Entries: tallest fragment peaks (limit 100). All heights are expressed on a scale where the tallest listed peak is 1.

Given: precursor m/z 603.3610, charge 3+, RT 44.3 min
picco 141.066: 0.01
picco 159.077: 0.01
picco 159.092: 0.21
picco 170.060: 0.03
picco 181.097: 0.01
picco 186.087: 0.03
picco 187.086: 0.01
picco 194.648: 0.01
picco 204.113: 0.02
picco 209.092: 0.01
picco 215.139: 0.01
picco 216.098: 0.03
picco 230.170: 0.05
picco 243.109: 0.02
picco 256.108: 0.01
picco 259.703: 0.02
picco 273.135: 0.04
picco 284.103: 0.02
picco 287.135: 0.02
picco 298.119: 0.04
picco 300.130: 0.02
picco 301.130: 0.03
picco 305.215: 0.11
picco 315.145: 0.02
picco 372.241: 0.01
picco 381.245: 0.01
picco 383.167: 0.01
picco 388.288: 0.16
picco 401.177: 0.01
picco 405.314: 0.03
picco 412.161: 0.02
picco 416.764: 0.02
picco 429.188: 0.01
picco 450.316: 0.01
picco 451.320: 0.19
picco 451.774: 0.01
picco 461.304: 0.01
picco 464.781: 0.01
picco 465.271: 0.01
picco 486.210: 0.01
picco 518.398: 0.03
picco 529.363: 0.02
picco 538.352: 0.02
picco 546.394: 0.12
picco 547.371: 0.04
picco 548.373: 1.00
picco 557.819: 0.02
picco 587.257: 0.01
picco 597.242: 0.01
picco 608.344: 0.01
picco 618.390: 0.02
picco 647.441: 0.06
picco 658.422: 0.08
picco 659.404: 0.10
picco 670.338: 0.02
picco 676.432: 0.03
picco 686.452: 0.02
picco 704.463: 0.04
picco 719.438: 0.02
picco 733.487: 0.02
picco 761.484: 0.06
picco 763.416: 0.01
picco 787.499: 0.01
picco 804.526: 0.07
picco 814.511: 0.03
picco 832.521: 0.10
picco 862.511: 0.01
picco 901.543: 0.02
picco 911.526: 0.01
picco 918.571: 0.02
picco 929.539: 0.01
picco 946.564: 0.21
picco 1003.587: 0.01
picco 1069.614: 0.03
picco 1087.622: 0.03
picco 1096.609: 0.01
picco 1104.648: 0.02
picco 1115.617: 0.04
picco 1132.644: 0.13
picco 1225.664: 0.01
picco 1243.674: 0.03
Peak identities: TG-H2O internal (141.066), TG internal (159.077), imm(W) (159.092), AN internal (186.087), LT internal (215.139), TGG internal (216.098), GAN internal (243.109), NW-CO internal (273.135), TGGA internal (287.135), GGAN internal (300.130), NW internal (301.130), whole tag (305.215), WQ internal (315.145), b5-H2O(2+) (372.241), b5(2+) (381.245), a1 (405.314), b6(2+) (416.764), NWQ internal (429.188), y1 (451.320), b7-H2O(2+) (464.781), b7-NH3(2+) (465.271), a2 (518.398), b2-NH3 (529.363), b2 (546.394), y2 (548.373), b8-H2O(2+) (557.819), b3 (647.441), y3-H2O (658.422), y3-NH3 (659.404), y3 (676.432), b4-H2O (686.452), b4 (704.463), a5 (733.487), b5 (761.484), a6 (804.526), b6-H2O (814.511), b6 (832.521), y4 (862.511), a7 (918.571), b7-NH3 (929.539), b7 (946.564), a8 (1104.648), b8-NH3 (1115.617), b8 (1132.644), b9-NH3 (1243.674)
Suggested sequence: K[+304.2071]LTGGANWQPK[+304.2071] [weak]; alternatively [+304.2071]-KLTGGANWQPK[+304.2071] [weak]
Localization is not certain.
Organism: Rattus norvegicus

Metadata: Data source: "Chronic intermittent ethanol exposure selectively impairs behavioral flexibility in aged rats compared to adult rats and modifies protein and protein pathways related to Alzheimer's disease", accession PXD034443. Sample species: Rattus norvegicus. Sample conditions: material: hippocampus; time: young adult (8 weeks old at start); tmt mix: ethanol gavage and water gavage rats; fraction: 12. Digestion protease: trypsin. Instrument: Q Exactive HF.